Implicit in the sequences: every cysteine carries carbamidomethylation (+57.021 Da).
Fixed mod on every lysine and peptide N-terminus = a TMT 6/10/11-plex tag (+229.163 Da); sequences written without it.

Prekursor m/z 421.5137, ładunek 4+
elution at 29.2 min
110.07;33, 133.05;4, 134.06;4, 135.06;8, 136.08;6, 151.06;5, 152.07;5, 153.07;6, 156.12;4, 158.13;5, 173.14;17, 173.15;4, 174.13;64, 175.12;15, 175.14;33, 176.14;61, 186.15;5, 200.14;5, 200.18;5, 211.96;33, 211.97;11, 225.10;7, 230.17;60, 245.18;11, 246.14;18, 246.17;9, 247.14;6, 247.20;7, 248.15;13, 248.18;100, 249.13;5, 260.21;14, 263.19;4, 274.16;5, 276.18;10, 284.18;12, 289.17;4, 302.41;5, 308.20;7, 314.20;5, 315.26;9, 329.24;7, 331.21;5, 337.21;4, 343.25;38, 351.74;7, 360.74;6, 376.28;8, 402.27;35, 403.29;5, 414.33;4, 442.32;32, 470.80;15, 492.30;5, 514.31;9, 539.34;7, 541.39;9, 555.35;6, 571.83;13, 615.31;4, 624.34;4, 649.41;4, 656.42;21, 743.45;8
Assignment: IVVDSHTGLKR
Estimated probability: 99%
Modifications: only the fixed ones
Chemical formula: C69[13C]8H133N19[15N]2O20
Error: +0.7 ppm
Matched intensity: 35%
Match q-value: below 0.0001
Neutral mass: 1682.026 Da
Residues the ladder does not order: G8-K10
Interpreted peaks:
110.07;33 = imm(H), 133.05;4 = ?, 134.06;4 = ?, 135.06;8 = ?, 136.08;6 = ?, 151.06;5 = ?, 152.07;5 = ?, 153.07;6 = ?, 156.12;4 = ?, 158.13;5 = ?, 173.14;17 = ?, 173.15;4 = ?, 174.13;64 = ?, 175.12;15 = y1, 175.14;33 = ?, 176.14;61 = ?, 186.15;5 = ?, 200.14;5 = ?, 200.18;5 = ?, 211.96;33 = ?, 211.97;11 = ?, 225.10;7 = ?, 230.17;60 = intact tag, 245.18;11 = ?, 246.14;18 = ?, 246.17;9 = ?, 247.14;6 = ?, 247.20;7 = ?, 248.15;13 = ?, 248.18;100 = ?, 249.13;5 = ?, 260.21;14 = ?, 263.19;4 = ?, 274.16;5 = ?, 276.18;10 = ?, 284.18;12 = ?, 289.17;4 = ?, 302.41;5 = ?, 308.20;7 = ?, 314.20;5 = y6 3+, 315.26;9 = a1, 329.24;7 = ?, 331.21;5 = ?, 337.21;4 = ?, 343.25;38 = b1, 351.74;7 = y4 2+, 360.74;6 = ?, 376.28;8 = ?, 402.27;35 = y5 2+, 403.29;5 = ?, 414.33;4 = a2, 442.32;32 = b2, 470.80;15 = y6 2+, 492.30;5 = ?, 514.31;9 = y7 2+, 539.34;7 = ?, 541.39;9 = b3, 555.35;6 = ?, 571.83;13 = y8 2+, 615.31;4 = ?, 624.34;4 = ?, 649.41;4 = ?, 656.42;21 = b4, 743.45;8 = b5

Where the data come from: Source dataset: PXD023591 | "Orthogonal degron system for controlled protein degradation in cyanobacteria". Species: Synechococcus elongatus PCC 7942 = FACHB-805. Sample details: strain: PCC 7942; method: TMT labelling, nanoLC-MS/MS Q Exactive HF-X, HCD DDA; mixed conditions: uninduced, 2 h induced, 4 h induced degron system (3 replicates each). Protein cleavage by trypsin.